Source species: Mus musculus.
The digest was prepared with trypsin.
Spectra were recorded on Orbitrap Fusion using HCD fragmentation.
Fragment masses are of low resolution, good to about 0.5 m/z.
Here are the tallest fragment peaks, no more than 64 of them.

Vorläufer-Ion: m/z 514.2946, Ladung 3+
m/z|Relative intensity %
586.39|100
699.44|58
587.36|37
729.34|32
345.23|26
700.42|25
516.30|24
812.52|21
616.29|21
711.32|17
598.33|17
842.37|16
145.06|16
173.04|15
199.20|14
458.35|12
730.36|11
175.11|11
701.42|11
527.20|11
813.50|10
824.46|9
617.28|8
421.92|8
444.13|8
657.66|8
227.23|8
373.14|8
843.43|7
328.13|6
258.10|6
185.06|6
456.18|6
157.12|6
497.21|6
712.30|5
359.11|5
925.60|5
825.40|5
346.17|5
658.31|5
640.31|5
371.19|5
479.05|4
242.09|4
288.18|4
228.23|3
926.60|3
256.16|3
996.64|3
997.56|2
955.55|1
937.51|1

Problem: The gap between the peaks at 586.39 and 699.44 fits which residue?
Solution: Between the peaks lies a gap of 113.05, matching leucine or isoleucine (L/I), for which the residue mass is 113.08.

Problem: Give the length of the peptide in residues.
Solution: Length: 16 residues.

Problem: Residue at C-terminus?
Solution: Arginine [R].

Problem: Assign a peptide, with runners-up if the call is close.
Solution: TAADDAALLLAGLGLR [confident]

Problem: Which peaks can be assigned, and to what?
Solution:
m/z 586.39: y6
m/z 699.44: y7
m/z 587.36: y6 isotope
m/z 729.34: b8
m/z 345.23: y3
m/z 700.42: y7 isotope
m/z 812.52: y8
m/z 616.29: b7
m/z 711.32: b8-H2O or y15-H2O 2+
m/z 842.37: b9
m/z 145.06: a2
m/z 173.04: b2
m/z 458.35: y4
m/z 730.36: b8 isotope
m/z 175.11: y1
m/z 527.20: b6-H2O
m/z 813.50: y8 isotope
m/z 617.28: b7 isotope
m/z 421.92: b9 2+
m/z 843.43: b9 isotope
m/z 328.13: y3-NH3
m/z 258.10: y5 2+
m/z 456.18: b5-H2O
m/z 157.12: y1-H2O
m/z 359.11: b4
m/z 925.60: y9
m/z 288.18: y2
m/z 926.60: y9 isotope
m/z 996.64: y10
m/z 997.56: y10 isotope
m/z 955.55: b10
m/z 937.51: b10-H2O

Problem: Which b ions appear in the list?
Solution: b2, b4, b7, b8, b9 and b10.